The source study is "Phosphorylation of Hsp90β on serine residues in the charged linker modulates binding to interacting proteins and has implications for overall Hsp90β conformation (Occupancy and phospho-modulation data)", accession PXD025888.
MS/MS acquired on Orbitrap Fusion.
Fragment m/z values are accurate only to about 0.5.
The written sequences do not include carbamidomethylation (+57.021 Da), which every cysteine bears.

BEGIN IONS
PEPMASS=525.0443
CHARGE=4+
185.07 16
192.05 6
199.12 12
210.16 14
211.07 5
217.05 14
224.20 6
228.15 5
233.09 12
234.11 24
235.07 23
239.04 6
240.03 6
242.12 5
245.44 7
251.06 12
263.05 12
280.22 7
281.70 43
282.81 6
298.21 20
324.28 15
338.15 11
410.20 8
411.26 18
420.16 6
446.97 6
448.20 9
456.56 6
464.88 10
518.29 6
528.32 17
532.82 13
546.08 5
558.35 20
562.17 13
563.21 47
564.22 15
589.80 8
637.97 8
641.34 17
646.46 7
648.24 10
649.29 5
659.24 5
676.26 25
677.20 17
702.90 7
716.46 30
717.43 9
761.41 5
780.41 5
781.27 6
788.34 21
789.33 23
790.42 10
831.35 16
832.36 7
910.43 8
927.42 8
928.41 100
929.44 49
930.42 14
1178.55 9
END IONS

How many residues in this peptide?
The peptide has 18 residues.

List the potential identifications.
{"QQAHDLLINK(+8.01)PDGTFLLR(+10.01)": "very strong"}

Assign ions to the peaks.
185.07 = y(1), 233.09 = b(4)^2, 239.04 = b(2)-H2O, 280.22 = y(2)-H2O, 281.70 = b(5)-H2O^2, 298.21 = y(2), 411.26 = y(3), 448.20 = b(4)-NH3, 464.88 = y(8)^2, 532.82 = y(9)^2, 558.35 = y(4), 562.17 = b(5)-H2O, 563.21 = b(15)^3 or b(5)-NH3, 589.80 = y(10)^2, 641.34 = y(5)-H2O, 646.46 = y(11)^2, 659.24 = y(5), 676.26 = b(6)-NH3, 702.90 = y(12)^2, 716.46 = y(6), 717.43 = y(6) M+1, 761.41 = b(14)-H2O^2, 788.34 = b(7)-H2O, 789.33 = b(7)-NH3, 790.42 = b(7)-NH3 M+1, 831.35 = y(7), 832.36 = y(7) M+1, 910.43 = y(8)-H2O, 928.41 = y(8), 929.44 = y(8) M+1, 1178.55 = y(10)

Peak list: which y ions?
y1, y2, y3, y4, y5, y6, y7, y8, y9, y10, y11 and y12.

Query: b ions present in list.
b4.

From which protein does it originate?
Signal transducer and activator of transcription 5A (STAT5A, P42229), residues 601 to 618 (not unique: other genes encoding it, 1).